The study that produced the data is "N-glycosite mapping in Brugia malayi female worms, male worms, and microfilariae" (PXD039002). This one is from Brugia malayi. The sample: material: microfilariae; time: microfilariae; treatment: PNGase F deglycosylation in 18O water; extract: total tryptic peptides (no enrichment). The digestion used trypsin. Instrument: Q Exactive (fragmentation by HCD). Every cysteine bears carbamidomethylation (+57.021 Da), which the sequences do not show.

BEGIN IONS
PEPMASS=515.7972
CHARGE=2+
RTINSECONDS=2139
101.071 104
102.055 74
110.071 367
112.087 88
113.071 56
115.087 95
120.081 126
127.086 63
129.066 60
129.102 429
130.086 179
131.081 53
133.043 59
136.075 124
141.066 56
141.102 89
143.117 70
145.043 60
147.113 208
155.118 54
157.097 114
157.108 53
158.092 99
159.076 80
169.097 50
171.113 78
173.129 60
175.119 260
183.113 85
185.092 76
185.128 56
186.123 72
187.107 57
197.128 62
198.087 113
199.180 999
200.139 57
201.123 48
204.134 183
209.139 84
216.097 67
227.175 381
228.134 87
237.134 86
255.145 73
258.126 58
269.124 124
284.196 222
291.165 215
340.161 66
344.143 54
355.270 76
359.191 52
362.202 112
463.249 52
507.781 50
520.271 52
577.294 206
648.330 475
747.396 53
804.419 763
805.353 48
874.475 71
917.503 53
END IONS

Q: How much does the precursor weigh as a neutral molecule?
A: 1029.580 Da, from (m/z − 1.00728) × 2.

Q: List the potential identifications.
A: IIGVAGGTASGK (prob. 99%)

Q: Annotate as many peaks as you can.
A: {"101.071": "int AG-CO", "129.066": "int AG", "129.102": "y1-H2O", "130.086": "y1-NH3", "131.081": "int GT-CO", "141.066": "int GT-H2O", "143.117": "int IG-CO", "147.113": "y1", "157.097": "int GV", "159.076": "int GT", "171.113": "int IG", "186.123": "y2-H2O", "187.107": "y2-NH3", "198.087": "int GGT-H2O", "199.180": "a2", "204.134": "y2", "216.097": "int GGT", "227.175": "b2", "228.134": "int GVA", "284.196": "b3", "291.165": "y3", "362.202": "y4", "463.249": "y5", "520.271": "y6", "577.294": "y7", "648.330": "y8", "747.396": "y9", "804.419": "y10", "917.503": "y11"}

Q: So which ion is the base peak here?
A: The signal at m/z 199.180 corresponds to a2, namely the first 2 residues (II), charge 1+, minus CO.

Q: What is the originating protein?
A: Uridine kinase (Bm1677, A0A0K0J2G2), residues 19 to 30.

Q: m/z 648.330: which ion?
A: Peak m/z 648.330 -> y8: the last 8 residues (AGGTASGK), charge 1+.

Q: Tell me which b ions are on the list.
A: b2 and b3.